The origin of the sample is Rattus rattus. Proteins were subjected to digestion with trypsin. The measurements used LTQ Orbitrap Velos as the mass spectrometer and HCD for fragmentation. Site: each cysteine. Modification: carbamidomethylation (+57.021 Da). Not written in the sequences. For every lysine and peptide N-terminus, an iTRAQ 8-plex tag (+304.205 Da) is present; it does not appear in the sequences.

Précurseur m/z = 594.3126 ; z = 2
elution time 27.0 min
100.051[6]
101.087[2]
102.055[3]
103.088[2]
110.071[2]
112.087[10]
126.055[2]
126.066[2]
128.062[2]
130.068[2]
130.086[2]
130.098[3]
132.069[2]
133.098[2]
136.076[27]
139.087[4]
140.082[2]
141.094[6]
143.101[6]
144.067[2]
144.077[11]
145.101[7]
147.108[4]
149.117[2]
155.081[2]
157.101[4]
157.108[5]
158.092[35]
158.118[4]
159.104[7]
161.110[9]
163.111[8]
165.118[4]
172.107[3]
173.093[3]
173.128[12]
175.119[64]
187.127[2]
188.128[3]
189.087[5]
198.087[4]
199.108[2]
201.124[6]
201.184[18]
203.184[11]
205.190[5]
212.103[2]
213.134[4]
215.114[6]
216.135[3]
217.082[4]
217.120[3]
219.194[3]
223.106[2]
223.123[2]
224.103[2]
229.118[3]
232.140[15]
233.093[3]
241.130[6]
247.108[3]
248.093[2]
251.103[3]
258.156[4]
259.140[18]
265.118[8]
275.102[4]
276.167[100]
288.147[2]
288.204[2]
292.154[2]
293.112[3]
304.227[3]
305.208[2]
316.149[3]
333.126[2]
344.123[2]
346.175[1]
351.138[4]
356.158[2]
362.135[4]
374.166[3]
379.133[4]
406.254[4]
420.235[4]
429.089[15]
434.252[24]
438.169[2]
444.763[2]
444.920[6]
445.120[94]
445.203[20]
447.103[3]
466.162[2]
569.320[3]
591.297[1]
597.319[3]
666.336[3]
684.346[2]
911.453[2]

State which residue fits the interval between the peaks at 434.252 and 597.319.
Here the gap is 163.067, a match for tyrosine (Y) with its residue mass of 163.063.

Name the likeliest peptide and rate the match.
EYSLDTR [98%]

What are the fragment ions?
- y(2), 276.167
- y(1), 175.119
- y(1)-NH3, 158.092
- immonium Y, 136.076
- b(1), 434.252
- y(2)-NH3, 259.140
- immonium R-NH3, 112.087
- y(1)-H2O, 157.108
- y(2)-H2O, 258.156
- a(1), 406.254
- y(3)-NH3, 374.166
- b(2), 597.319
- b(3)-H2O, 666.336
- immonium E, 102.055
- int SLD, 316.149
- a(2), 569.320
- b(3), 684.346
- cleaved tag, 305.208
- y(5), 591.297